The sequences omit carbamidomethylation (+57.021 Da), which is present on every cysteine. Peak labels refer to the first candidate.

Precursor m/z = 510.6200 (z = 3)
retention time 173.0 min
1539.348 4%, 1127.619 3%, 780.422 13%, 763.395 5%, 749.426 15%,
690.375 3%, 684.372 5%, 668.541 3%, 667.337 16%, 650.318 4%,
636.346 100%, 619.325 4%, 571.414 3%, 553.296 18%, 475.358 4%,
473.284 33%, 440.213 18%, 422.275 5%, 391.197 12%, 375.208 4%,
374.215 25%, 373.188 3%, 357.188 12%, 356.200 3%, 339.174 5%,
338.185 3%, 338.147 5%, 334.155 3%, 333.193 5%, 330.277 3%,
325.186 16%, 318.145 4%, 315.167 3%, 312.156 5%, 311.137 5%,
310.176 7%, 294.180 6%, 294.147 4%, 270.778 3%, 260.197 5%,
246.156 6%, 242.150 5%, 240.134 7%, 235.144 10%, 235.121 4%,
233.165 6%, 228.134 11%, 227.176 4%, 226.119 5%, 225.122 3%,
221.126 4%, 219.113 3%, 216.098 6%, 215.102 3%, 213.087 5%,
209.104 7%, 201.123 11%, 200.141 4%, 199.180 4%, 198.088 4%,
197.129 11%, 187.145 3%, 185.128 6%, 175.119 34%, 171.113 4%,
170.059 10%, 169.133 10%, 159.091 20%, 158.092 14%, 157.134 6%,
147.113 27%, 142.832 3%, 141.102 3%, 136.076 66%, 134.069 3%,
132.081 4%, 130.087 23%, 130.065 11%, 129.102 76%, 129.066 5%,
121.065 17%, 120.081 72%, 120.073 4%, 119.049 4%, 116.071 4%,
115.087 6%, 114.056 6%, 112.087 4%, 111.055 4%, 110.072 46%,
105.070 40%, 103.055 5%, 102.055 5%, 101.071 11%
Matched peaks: 101.071 immonium Q | 112.087 immonium R-NH3 | 136.076 immonium Y | 158.092 y1-NH3 | 175.119 y1 | 213.087 b2 | 246.156 y2 | 294.147 b3-H2O | 312.156 b3 | 325.186 internal PVQ | 357.188 y3-NH3 | 374.215 y3 | 391.197 internal YVQ | 440.213 b4 | 473.284 y4 | 553.296 b5 | 619.325 y5-NH3 | 636.346 y5 | 650.318 b6-NH3 | 667.337 b6 | 749.426 y6 | 763.395 b7-NH3 | 780.422 b7
Suggested sequence: DPVQLNLLYVQAR with an M+1 precursor
Confidence: 0.90
Other contenders: none
Modifications: none
Stretches of unproven order: D1-P2

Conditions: Organism: Homo sapiens. Sample conditions: material: primary fibroblasts; treatment: untreated control; extract: cytoplasmic fraction; method: LC-MS/MS data-dependent, Q Exactive, label-free. Digest: trypsin. Fragmentation was done with HCD.